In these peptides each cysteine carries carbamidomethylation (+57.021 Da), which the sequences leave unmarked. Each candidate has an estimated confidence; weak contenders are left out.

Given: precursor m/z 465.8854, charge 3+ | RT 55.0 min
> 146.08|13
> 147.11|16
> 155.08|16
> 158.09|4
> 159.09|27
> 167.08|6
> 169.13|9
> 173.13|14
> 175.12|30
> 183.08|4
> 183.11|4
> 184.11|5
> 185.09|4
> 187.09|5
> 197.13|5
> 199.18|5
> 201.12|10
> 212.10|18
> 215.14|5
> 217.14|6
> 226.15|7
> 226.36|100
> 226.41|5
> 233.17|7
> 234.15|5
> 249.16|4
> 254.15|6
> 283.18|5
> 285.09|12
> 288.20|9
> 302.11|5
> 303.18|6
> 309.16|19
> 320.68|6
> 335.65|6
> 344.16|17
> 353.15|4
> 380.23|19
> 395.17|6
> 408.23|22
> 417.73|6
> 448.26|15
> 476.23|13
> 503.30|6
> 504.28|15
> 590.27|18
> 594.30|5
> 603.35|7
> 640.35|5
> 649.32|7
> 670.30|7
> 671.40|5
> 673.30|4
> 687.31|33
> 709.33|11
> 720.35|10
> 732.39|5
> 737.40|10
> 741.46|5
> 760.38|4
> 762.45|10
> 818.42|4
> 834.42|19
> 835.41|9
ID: PGPGVWDPNWDR
Match confidence: 99%
Modifications: none
Intensity explained: 34%
Neutral mass: 1394.634 Da
Order taken from the database: P1-G2, P3-G4, W10-D11
Peak annotations: 155.08 [b2]; 158.09 [y1-NH3]; 159.09 [immonium W]; 175.12 [y1]; 212.10 [int. GPG]; 254.15 [int. PGV]; 309.16 [b4]; 335.65 [y5-NH3 2+]; 344.16 [y5 2+]; 380.23 [a5]; 408.23 [b5]; 476.23 [y3]; 590.27 [y4]; 594.30 [b6]; 670.30 [y5-NH3]; 709.33 [b7]

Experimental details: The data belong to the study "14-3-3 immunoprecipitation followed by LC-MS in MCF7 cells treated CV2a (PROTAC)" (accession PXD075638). Sample origin: Homo sapiens. Sample details: strain: MCF7; material: cells; extract: pan-14-3-3 immunoprecipitation. Digested with trypsin. Precursors were fragmented using HCD; instrument: Orbitrap Exploris 480.